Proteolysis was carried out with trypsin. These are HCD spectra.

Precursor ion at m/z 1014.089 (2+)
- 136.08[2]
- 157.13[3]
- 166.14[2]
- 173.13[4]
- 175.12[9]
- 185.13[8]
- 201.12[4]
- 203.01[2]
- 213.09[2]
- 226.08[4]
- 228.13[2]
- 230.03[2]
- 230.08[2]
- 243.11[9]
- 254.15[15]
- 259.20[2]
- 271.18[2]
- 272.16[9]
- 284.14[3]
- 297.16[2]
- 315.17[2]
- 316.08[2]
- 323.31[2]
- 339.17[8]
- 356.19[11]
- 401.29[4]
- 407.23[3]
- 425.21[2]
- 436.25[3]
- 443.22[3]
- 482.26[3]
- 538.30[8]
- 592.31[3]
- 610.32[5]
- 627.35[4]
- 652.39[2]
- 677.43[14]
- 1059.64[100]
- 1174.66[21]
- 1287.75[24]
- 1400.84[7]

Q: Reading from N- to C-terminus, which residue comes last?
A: Residue: arginine (R).

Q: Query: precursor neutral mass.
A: 2026.163 Da. Working: subtract the proton mass 1.00728 from the m/z, then multiply by 2.

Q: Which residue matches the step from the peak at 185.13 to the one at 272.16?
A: It works out to 87.03, which fits serine (S) (residue mass 87.03).

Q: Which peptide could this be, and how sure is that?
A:
- LASLNQILDPWVYLLLR (confidence 0.99)

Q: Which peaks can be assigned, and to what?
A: Imm-Y (136.08) | a2 (157.13) | int. SL-CO (173.13) | y1 (175.12) | b2 (185.13) | int. SL (201.12) | int. DP (213.09) | int. LN (228.13) | int. NQ (243.11) | b3-H2O (254.15) | y2-NH3 (271.18) | b3 (272.16) | int. PW (284.14) | int. SLN-H2O (297.16) | int. SLN (315.17) | int. LNQ (356.19) | y3 (401.29) | b5-NH3 (482.26) | b6-NH3 (610.32) | b6 (627.35) | y5 (677.43) | y8 (1059.64) | y9 (1174.66) | y10 (1287.75) | y11 (1400.84)

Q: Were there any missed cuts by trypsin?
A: Count: 0.